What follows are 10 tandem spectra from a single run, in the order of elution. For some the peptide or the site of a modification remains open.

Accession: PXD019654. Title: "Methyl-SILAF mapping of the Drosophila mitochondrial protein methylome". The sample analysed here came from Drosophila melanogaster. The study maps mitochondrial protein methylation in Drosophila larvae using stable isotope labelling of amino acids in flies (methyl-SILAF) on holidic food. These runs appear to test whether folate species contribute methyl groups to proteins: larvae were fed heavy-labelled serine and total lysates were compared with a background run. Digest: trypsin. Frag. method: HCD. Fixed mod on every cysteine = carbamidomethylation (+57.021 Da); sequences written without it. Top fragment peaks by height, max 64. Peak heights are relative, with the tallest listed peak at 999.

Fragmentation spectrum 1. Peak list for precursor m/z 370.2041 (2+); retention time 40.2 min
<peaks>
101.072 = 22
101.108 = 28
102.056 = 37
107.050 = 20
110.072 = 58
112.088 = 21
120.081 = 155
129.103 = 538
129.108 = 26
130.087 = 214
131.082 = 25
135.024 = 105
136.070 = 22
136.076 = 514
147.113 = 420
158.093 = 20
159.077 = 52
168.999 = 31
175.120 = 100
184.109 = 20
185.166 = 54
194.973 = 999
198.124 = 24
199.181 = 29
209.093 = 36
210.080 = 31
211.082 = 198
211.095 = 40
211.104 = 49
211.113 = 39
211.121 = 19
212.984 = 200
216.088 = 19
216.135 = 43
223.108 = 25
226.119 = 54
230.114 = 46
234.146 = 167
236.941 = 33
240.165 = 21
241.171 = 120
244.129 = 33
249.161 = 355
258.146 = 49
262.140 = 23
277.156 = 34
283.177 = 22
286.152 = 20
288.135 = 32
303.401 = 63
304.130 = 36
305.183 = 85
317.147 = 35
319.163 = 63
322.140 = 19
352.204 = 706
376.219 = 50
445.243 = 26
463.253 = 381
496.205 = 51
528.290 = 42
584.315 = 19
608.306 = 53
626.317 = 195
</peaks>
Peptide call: not identified

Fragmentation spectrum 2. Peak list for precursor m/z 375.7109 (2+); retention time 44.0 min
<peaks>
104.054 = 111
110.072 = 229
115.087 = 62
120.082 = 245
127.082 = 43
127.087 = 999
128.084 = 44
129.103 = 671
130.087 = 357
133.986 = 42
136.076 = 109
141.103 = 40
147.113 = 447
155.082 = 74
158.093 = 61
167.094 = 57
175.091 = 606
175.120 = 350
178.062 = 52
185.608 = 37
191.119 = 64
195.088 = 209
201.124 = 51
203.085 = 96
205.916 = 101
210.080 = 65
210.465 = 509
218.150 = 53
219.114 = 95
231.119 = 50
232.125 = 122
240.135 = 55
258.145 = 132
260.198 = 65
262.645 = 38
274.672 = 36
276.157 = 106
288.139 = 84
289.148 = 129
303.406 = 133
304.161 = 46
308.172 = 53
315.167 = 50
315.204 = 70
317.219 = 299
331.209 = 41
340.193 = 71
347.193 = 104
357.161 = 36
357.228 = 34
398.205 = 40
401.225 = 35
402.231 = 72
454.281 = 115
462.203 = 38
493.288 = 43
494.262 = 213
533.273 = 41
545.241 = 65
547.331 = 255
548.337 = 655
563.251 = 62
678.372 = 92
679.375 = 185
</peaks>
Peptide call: unassigned

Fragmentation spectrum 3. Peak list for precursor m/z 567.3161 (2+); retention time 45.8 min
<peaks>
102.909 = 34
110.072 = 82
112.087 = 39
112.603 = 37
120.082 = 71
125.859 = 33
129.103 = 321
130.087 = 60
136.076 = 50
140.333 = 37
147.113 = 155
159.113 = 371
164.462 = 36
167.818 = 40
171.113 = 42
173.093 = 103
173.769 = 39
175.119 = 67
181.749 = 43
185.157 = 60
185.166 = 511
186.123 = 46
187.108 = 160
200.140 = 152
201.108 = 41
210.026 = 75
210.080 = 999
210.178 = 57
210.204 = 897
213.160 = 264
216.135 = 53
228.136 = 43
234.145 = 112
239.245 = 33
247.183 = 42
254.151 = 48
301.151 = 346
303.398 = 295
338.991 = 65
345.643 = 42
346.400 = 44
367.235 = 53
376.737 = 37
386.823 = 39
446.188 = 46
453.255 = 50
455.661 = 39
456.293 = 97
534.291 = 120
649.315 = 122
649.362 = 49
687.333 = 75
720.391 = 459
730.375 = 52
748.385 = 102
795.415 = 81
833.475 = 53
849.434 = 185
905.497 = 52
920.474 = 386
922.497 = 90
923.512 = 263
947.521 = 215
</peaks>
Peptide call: LVATVDGKDSK isolated at M+1
Assignment confidence: very likely, 90%
Close rivals: none found
What each peak is:
y1-H2O+	129.103
y1-NH3+	130.087
y1+	147.113
a2+	185.166
b2+	213.160
y2-H2O+	216.135
y2+	234.145
int(DGK)	301.151
b4-H2O+	367.235
y5+	534.291
y6+	649.315
y7-H2O+	730.375
y7+	748.385
y8+	849.434
y9+	920.474

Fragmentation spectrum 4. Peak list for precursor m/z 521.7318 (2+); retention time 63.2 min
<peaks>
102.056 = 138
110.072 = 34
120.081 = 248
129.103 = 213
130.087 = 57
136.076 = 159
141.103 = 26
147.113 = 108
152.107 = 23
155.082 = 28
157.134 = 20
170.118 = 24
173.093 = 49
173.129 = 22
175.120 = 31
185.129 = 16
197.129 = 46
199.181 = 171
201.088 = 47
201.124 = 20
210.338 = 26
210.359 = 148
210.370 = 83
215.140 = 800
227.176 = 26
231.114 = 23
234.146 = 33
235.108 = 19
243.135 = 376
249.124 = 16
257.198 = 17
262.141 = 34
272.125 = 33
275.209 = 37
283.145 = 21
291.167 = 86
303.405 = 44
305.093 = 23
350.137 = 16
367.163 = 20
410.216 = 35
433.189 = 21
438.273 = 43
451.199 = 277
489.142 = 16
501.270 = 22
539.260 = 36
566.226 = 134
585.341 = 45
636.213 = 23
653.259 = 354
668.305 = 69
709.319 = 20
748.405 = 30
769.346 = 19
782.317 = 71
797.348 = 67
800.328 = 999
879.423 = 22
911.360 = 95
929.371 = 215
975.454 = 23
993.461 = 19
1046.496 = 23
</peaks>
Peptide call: no confident match

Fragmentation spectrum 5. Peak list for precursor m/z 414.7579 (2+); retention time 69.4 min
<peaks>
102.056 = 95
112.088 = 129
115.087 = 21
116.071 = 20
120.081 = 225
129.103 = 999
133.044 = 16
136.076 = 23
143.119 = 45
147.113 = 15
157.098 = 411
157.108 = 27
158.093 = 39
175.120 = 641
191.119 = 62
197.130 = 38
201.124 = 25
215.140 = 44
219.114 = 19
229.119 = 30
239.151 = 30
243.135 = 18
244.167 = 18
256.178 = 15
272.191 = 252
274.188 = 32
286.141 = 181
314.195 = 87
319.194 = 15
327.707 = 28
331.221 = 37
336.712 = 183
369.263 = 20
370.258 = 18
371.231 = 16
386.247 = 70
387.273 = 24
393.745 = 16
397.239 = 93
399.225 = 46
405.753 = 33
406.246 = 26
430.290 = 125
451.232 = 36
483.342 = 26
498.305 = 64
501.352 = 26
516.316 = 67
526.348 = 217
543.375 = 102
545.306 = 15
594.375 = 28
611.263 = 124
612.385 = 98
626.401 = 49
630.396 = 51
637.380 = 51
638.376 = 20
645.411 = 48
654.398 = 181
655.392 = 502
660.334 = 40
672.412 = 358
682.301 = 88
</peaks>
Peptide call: GLDIVRR
Assignment confidence: likely, 70%
Close rivals: none found
What each peak is:
Imm-R-NH3	112.088
a2+	143.119
y1-H2O+	157.108
y1-NH3+	158.093
y1+	175.120
y4++	272.191
b3+	286.141
y2-NH3+	314.195
y2+	331.221
int(IVR)	369.263
a4+	371.231
y6++	386.247
b4+	399.225
p-H2O++	405.753
p-NH3++	406.246
y3+	430.290
y4-NH3+	526.348
y4+	543.375
a6+	626.401
b6+	654.398

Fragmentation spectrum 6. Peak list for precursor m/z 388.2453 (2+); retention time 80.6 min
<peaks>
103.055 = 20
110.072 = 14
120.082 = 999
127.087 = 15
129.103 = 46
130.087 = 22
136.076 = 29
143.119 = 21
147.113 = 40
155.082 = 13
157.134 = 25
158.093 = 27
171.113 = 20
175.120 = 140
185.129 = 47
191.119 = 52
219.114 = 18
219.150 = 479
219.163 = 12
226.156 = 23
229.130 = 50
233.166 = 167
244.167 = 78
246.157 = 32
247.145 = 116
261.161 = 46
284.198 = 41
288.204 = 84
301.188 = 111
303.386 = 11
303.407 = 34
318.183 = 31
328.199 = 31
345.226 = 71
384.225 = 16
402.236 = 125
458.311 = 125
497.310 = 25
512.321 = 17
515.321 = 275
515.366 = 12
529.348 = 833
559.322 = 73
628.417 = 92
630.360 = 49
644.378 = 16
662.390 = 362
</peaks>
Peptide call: FVALVAR
Assignment confidence: very likely, 95%
Close rivals: none found
What each peak is:
Imm-F	120.082
int(VA-CO)	143.119
int(AL-CO)	157.134
y1-NH3+	158.093
int(VA)	171.113
y1+	175.120
int(AL)	185.129
a2+	219.150
y2+	246.157
b2+	247.145
int(VAL)	284.198
b3+	318.183
y3-NH3+	328.199
y3+	345.226
y4+	458.311
b5-H2O+	512.321
y5+	529.348
y6+	628.417

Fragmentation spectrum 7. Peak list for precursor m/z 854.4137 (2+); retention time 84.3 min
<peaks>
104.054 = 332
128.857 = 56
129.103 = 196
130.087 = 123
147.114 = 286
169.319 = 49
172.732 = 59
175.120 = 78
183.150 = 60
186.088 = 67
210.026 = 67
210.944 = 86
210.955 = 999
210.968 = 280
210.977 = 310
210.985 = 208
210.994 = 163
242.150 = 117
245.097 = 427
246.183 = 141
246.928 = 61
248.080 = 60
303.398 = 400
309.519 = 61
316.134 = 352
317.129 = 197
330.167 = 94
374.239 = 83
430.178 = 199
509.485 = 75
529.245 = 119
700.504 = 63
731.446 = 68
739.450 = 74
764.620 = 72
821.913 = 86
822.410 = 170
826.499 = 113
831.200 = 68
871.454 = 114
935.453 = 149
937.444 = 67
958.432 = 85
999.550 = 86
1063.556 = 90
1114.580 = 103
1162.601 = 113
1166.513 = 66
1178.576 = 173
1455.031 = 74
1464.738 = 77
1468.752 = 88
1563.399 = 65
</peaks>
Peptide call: not identified

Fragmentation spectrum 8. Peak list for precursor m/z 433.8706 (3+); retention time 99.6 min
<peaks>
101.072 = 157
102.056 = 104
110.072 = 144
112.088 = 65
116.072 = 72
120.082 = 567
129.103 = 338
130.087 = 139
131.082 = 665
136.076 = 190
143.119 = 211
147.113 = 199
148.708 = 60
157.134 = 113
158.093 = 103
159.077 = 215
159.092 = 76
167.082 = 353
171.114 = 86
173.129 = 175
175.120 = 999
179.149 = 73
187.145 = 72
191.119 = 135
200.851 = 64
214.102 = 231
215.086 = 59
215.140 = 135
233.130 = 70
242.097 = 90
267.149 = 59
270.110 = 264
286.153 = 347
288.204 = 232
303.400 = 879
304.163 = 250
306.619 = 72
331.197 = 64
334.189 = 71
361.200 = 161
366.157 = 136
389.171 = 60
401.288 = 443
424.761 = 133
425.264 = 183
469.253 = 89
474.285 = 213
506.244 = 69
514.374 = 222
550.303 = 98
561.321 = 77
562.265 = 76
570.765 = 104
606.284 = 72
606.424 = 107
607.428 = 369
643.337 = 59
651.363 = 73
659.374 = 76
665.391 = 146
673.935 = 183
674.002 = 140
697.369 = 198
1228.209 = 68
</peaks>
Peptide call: no reliable match

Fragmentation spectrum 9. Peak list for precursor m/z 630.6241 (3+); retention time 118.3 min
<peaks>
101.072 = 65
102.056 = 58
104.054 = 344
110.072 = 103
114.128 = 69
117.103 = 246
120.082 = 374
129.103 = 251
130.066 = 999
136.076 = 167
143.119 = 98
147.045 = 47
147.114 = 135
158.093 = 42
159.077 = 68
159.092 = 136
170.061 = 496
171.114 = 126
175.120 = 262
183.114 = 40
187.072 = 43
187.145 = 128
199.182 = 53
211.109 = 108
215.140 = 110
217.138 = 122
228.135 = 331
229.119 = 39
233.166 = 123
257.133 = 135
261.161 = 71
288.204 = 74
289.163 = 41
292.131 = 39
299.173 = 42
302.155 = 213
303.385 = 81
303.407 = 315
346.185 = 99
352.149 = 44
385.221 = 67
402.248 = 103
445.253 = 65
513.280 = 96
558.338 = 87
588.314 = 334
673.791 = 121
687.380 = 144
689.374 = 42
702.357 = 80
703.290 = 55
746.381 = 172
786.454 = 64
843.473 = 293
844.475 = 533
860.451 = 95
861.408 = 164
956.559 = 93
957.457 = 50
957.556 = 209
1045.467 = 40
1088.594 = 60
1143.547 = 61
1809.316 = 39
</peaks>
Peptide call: none found
Some peaks fit a peptide that may have been co-isolated: GLMIGVELVGNR/2 at m/z 629.36, with b2+ 171.114, y1+ 175.120, y2+ 289.163, b3+ 302.155, y3+ 346.185, y4+ 445.253, y5+ 558.338, y6+ 687.380, y8+ 843.473, y9+ 956.559

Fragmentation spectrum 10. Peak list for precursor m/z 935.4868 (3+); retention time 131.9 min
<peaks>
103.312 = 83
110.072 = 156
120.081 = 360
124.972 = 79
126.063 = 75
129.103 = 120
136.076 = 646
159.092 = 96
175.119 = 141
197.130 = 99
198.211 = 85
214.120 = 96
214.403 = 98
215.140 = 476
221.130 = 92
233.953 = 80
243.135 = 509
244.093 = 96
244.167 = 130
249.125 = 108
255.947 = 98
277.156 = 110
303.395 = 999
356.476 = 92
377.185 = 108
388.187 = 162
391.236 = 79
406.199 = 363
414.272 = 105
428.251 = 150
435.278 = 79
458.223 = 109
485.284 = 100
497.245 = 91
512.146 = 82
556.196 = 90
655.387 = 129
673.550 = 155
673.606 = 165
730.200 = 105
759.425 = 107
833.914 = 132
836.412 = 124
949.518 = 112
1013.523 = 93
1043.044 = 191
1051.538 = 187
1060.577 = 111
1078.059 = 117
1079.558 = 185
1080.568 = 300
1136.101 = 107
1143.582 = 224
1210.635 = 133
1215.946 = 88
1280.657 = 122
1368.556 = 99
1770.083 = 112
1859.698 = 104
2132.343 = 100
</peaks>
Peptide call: unknown